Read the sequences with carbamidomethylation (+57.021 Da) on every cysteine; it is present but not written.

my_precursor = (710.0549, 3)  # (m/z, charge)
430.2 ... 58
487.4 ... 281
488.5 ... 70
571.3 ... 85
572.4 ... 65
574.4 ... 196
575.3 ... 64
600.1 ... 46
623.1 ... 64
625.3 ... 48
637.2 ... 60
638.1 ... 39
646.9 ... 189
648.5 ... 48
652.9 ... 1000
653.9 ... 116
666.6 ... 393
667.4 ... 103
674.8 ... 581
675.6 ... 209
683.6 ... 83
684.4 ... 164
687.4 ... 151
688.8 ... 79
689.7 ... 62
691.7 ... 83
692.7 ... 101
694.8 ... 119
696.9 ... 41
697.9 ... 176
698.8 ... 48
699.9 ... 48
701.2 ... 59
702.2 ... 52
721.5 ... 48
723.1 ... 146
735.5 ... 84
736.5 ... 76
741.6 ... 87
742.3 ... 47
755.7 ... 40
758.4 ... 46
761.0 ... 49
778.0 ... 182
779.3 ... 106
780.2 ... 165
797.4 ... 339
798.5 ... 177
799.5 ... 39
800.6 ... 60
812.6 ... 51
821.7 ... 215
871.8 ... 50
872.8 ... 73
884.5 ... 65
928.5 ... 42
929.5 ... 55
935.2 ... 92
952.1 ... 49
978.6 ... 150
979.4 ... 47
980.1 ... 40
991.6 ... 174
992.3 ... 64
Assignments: 430.2 -> y(4)+, 487.4 -> y(5)+, 574.4 -> y(6)+, 687.4 -> y(7)+, 800.6 -> y(8)+, 666.6 -> y(15)++, 723.1 -> y(16)++, 978.6 -> y(21)++, 571.3 -> b(6)+, 684.4 -> b(7)+, 797.4 -> b(8)+, 884.5 -> b(9)+, 778.0 -> b(17)++, 821.7 -> b(18)++, 935.2 -> b(21)++, 991.6 -> b(22)++, 779.3 -> b(8)-H2O+ or y(17)++, 488.5 -> y(5)+ 13C, 575.3 -> y(6)+ 13C, 798.5 -> b(8)+ 13C
Candidate: GDPDSVLISAGSTGALLSGGLLK
How sure: 99%
Modifications: none | Share of listed intensity explained: 40% | Backbone bonds with an ion: 12 of 22 | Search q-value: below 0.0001 | Source protein: Phosphate acyltransferase (plsX, A0ABT5UUI9) | Taxon: Eubacterium limosum

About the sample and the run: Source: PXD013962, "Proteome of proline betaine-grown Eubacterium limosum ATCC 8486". Material from Eubacterium limosum was analysed. Experimental condition: strain: ATCC 8486; material: cells; medium: defined medium with 50 mM proline betaine; treatment: growth substrate proline betaine. Proteolysis: trypsin. Instrument: Orbitrap Fusion. MS2 resolution: low (0.5 m/z tolerance).